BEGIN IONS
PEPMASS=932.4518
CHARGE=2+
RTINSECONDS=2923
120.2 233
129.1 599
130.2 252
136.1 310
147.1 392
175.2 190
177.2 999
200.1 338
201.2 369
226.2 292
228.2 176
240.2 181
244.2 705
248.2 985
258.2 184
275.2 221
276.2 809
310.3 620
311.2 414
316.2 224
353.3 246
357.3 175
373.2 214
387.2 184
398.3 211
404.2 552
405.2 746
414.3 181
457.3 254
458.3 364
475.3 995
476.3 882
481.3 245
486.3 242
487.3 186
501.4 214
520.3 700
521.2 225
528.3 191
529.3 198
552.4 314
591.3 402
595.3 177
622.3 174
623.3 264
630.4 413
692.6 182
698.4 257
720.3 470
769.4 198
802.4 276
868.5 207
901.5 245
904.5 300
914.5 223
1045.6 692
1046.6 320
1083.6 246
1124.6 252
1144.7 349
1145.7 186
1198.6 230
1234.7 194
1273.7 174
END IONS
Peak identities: Imm-F 120.2 | y1-H2O 129.1 | y1 147.1 | a1 177.2 | y2-H2O 226.2 | y2 244.2 | a2 248.2 | b2-H2O 258.2 | b2 276.2 | y3 357.3 | b3-H2O 387.2 | b3 405.2 | y4 414.3 | y5 501.4 | b4 520.3 | b4 13C 521.2 | b5 591.3 | y6 630.4 | b6 720.3 | y9 901.5 | y11 1045.6 | y11 13C 1046.6 | y12 1144.7 | y12 13C 1145.7 | b12 1234.7 | y13 1273.7
Shortlist:
1. (cam)-FAEDAEVGSATVESGIPK (confidence 75%)
2. none of these (confidence 25%)
Measured neutral mass: 1862.889 Da

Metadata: The specimen is from Exaiptasia diaphana. Sample details: material: host tissue fraction (symbionts removed). Digestion protease: trypsin. Fragmentation by HCD; spectra measured on Orbitrap Fusion Lumos. Fragments were measured at unit resolution, so match them within 0.5 m/z.